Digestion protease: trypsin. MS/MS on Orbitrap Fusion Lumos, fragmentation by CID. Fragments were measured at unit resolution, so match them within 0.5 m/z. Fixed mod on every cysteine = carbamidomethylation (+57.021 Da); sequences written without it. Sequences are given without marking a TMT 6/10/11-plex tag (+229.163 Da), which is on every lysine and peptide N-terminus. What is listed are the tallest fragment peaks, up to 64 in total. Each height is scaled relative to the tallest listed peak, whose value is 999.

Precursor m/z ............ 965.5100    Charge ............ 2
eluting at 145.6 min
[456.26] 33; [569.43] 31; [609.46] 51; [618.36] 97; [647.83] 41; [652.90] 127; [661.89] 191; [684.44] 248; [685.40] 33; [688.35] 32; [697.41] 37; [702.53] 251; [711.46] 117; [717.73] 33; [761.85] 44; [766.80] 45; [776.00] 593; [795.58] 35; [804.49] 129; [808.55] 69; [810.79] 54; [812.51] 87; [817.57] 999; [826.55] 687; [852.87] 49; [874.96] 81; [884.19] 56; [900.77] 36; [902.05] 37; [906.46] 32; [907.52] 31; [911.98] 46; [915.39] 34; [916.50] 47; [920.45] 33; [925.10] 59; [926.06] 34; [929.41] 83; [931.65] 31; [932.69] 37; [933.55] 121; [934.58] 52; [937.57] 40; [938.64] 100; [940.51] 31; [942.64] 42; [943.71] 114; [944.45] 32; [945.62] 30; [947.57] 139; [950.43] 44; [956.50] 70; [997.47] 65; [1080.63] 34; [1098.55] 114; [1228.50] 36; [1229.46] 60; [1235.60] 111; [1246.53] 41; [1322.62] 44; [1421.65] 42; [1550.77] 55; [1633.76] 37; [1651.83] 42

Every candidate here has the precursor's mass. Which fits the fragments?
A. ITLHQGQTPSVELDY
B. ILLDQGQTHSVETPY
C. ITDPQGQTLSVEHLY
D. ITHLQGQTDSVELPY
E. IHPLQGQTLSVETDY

It is B, ILLDQGQTHSVETPY. The counts of b and y ions that match are 3 for A, 19 for B, 1 for C, 3 for D and 8 for E.

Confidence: almost certain
Peaks accounted for: 933.55 is y8, 1246.53 is y11 +QGQ, 456.26 is b2 +IL, 569.43 is b3 +L, 684.44 is b4 +D, 812.51 is b5 +Q, 997.47 is b7 +GQ, 1098.55 is b8 +T, 1235.60 is b9 +H, 618.36 is b9^2, 1322.62 is b10 +S, 661.89 is b10^2, 1421.65 is b11 +V, 711.46 is b11^2, 1550.77 is b12 +E, 776.00 is b12^2, 1651.83 is b13 +T, 826.55 is b13^2, 874.96 is b14^2 +P, 915.39 is y8-H2O, 1228.50 is y11-H2O, 1229.46 is y11-NH3, 795.58 is b5-NH3, 1080.63 is b8-H2O, 652.90 is b10-H2O^2, 702.53 is b11-H2O^2, 1633.76 is b13-H2O, 817.57 is b13-H2O^2, 956.50 is parent-H2O^2, 685.40 is b4 iso1, 934.58 is y8 iso1